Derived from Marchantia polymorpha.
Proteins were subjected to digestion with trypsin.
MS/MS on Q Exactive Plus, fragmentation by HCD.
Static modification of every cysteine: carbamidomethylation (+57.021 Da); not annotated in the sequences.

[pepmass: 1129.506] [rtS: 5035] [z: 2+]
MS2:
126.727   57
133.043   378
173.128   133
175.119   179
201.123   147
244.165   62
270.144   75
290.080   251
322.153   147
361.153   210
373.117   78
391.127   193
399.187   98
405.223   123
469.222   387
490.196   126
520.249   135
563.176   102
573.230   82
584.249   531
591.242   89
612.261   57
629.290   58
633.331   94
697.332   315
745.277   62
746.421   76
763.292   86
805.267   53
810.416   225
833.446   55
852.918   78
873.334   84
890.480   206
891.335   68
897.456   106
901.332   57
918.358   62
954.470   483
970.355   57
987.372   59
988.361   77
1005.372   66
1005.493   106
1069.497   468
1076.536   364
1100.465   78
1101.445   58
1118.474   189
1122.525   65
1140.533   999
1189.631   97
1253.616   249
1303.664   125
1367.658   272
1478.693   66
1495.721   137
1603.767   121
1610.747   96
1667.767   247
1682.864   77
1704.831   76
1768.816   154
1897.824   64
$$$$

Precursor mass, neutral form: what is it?
That works out to 2256.997 Da: (m/z − 1.00728) × 2.

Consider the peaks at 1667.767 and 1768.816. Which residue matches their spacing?
A gap of 101.049 fits threonine (T), residue mass 101.048.

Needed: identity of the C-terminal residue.
R (arginine).

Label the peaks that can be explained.
175.119 y1 +R
322.153 y2 +M(ox)
469.222 y3 +F
584.249 y4 +D
697.332 y5 +L
810.416 y6 +L
897.456 y7 +S
954.470 y8 +G
1069.497 y9 +D
1140.533 y10 +A
1253.616 y11 +I
1367.658 y12 +N
1495.721 y13 +Q
1610.747 y14 +D
1667.767 y15 +G
1768.816 y16 +T
201.123 b2 +SL
361.153 b3 +C
490.196 b4 +E
591.242 b5 +T
763.292 b7 +GD
1118.474 b10 +QNI
405.223 y3-CH4SO
520.249 y4-CH4SO
633.331 y5-CH4SO
746.421 y6-CH4SO
833.446 y7-CH4SO
1005.493 y9-CH4SO
1076.536 y10-CH4SO
1122.525 y10-H2O
1303.664 y12-CH4SO
1478.693 y13-NH3
1603.767 y15-CH4SO
573.230 b5-H2O
745.277 b7-H2O
873.334 b8-H2O
988.361 b9-NH3
1100.465 b10-H2O
1101.445 b10-NH3
173.128 a2
290.080 internal CE
373.117 internal CET-H2O
391.127 internal CET
133.043 C(cam) immonium

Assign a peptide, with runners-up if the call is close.
SLCETGDQNIADGSLLDFM(ox)R, 99%